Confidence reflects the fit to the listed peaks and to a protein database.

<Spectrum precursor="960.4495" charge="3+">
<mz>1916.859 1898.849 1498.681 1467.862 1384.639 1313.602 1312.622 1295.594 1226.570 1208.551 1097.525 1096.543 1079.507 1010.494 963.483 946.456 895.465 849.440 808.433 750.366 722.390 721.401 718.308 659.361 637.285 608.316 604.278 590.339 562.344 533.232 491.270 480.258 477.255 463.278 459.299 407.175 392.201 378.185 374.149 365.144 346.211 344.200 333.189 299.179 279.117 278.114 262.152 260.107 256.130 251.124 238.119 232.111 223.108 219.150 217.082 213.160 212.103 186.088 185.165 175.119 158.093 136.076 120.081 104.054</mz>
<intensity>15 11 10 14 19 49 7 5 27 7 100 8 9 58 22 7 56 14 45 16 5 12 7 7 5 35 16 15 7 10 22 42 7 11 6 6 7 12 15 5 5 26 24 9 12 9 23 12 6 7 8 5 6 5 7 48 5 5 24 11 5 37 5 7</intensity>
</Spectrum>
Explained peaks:
104.05 Imm-M
120.08 Imm-F
136.08 Imm-Y
158.09 y1-NH3
175.12 y1
185.17 a2
186.09 int NA
212.10 int NP
213.16 b2
217.08 int SE
232.11 int VC[+57.0215]-CO
238.12 int PAS-H2O
251.12 int MF-CO
256.13 int PAS
260.11 int VC[+57.0215]
262.15 y2
278.11 int YN
279.12 int MF
333.19 y3
344.20 b3
365.14 int SYN
374.15 int C[+57.0215]VN
378.19 int MFV
392.20 int LMF
407.18 int FVC[+57.0215]
463.28 a4
480.26 y4
491.27 b4
562.34 a5
590.34 b5
604.28 int PASYNA
608.32 y5
721.40 y6
750.37 b6
808.43 y7
849.44 b7
895.47 y8
946.46 b8-NH3
963.48 b8
1010.49 y9
1079.51 y10-H2O
1097.53 y10
1208.55 y11-H2O
1226.57 y11
1295.59 y12-H2O
1313.60 y12
1384.64 y13
1498.68 y14
1898.85 y18-H2O
1916.86 y18
Leading candidate: VLMFVC[+57.0215]VNPASYNASESN[+0.9840]SSLQFASR, probability 99%
Modified residues: carbamidomethylation on C6 and deamidation on N18
Calculated mass: 2878.3266 Da
Precursor error: +0.0 ppm
Cleavages seen: 21 of 25
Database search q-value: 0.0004
Neutral mass: 2878.327 Da

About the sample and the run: Sample species: Trypanosoma brucei. The sample: material: cells; time: bloodstream form. The enzyme used for digestion was trypsin. Which instrument? Q Exactive. Fragments with a clear isotope pattern were recalculated as singly charged ions.